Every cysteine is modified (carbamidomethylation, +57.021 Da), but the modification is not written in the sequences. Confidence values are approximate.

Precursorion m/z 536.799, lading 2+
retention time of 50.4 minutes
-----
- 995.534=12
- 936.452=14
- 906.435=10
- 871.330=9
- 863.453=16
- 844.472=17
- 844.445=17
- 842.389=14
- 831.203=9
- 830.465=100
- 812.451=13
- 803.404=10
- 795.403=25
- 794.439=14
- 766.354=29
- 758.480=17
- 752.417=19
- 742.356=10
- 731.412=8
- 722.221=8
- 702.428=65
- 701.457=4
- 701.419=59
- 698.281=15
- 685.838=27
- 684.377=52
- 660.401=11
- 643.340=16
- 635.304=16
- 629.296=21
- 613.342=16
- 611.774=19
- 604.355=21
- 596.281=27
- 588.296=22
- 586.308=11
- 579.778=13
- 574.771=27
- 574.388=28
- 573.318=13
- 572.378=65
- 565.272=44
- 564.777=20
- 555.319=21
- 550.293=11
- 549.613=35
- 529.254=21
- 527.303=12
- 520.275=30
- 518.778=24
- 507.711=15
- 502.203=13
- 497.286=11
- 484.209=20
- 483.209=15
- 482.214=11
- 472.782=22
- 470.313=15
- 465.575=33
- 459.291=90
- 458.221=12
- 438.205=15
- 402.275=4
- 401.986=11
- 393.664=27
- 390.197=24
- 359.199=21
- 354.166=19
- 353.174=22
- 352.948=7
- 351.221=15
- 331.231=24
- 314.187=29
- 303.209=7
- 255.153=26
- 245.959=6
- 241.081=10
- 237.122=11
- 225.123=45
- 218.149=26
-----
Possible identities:
* ELEEIGALAK, 0.99
PTMs: none
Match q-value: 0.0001
Protein match: Valine--tRNA ligase (valS, A0A1M5NIA2)
Protein positions: 323-332
Organism: Flavobacterium johnsoniae
Order not shown by the fragments: E1-L2, A9-K10
Marked peaks: 218.149 y(2); 225.123 b(2)-18; 331.231 y(3); 354.166 b(3)-18; 402.275 y(4); 459.291 y(5); 483.209 b(4)-18; 572.378 y(6); 596.281 b(5)-18; 701.419 y(7); 742.356 b(7); 812.451 y(8)-18; 830.465 y(8)

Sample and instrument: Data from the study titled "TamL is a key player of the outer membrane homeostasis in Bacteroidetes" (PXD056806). Species of origin: Flavobacterium johnsoniae. The proteins had been digested by trypsin. The mass spectrometer used for acquisition was timsTOF Pro.